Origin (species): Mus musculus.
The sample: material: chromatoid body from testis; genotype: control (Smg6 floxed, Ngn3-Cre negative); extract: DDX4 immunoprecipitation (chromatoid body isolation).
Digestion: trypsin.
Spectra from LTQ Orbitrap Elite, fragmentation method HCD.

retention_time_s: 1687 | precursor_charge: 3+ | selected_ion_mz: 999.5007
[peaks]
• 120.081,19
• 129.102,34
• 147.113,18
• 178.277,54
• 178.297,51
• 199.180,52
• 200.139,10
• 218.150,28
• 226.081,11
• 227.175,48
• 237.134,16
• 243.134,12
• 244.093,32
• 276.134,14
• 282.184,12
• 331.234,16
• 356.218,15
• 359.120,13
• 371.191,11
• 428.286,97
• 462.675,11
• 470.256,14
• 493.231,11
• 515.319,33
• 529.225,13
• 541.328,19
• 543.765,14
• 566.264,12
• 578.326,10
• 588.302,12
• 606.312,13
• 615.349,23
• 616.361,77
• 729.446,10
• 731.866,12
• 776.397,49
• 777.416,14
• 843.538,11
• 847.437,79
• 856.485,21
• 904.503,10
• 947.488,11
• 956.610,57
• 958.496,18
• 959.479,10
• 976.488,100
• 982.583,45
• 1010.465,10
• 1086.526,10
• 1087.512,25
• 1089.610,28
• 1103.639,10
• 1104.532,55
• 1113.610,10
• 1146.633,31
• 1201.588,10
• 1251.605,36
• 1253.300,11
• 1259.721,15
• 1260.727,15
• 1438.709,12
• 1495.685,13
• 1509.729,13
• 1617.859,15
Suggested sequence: LLESYLKEIGINEDQFQEAC[Carbamidomethyl]TSPLAK
Conf.: secure
Modifications: carbamidomethylation on C20
Monoisotopic mass: 2995.4849 Da
Precursor mass error: -1.5 ppm
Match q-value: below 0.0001
Organism: Mus musculus
Precursor neutral mass: 2995.480 Da
Fragment matches: 120.081 F immonium; 129.102 y1-H2O+; 147.113 y1+; 199.180 a2+; 200.139 y2-H2O+; 218.150 y2+; 226.081 internal NE-H2O; 227.175 b2+; 243.134 internal LE; 244.093 internal NE; 276.134 internal QF; 331.234 y3+; 356.218 b3+; 359.120 internal NED; 428.286 y4+; 493.231 internal LESY; 515.319 y5+; 543.765 y10-H2O++; 588.302 b5-H2O+; 606.312 b5+; 616.361 y6+; 776.397 y7+; 847.437 y8+; 1086.526 y10-H2O+; 1087.512 y10-NH3+; 1089.610 b9+; 1104.532 y10+; 1146.633 b10+; 1251.605 y11+; 1259.721 b11+; 1260.727 b11+ iso1